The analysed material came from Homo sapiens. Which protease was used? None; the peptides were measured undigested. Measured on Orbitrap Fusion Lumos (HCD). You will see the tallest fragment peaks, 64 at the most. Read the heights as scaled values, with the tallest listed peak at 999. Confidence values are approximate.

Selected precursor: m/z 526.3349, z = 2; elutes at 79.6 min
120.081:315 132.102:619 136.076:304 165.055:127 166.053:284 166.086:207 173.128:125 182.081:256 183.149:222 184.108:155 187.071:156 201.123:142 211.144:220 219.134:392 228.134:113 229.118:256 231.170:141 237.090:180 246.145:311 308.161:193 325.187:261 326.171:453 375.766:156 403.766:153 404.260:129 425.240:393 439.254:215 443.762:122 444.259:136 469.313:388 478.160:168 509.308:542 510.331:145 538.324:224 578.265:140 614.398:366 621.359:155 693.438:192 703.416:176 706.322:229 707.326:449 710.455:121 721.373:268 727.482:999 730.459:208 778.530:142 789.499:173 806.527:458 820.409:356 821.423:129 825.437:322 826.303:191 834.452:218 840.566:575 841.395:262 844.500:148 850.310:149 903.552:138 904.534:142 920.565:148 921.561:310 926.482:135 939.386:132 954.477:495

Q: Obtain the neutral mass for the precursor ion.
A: 1050.655 Da = 2 × (m/z − 1.00728).

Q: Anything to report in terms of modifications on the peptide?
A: None to report.

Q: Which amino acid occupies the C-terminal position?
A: It is leucine or isoleucine (L/I).

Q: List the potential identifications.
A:
1. NPLLRVINL	0.99

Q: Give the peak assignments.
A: 727.482 (y6) | 132.102 (y1) | 840.566 (y7) | 806.527 (b7) | 469.313 (y8^2) | 614.398 (y5) | 246.145 (y2) | 325.187 (b3) | 229.118 (y2-17) | 308.161 (b3-17) | 693.438 (b6) | 789.499 (b7-17) | 184.108 (a2) | 403.766 (b7^2) | 920.565 (b8) | 778.530 (a7) | 710.455 (y6-17) | 228.134 (y2-18)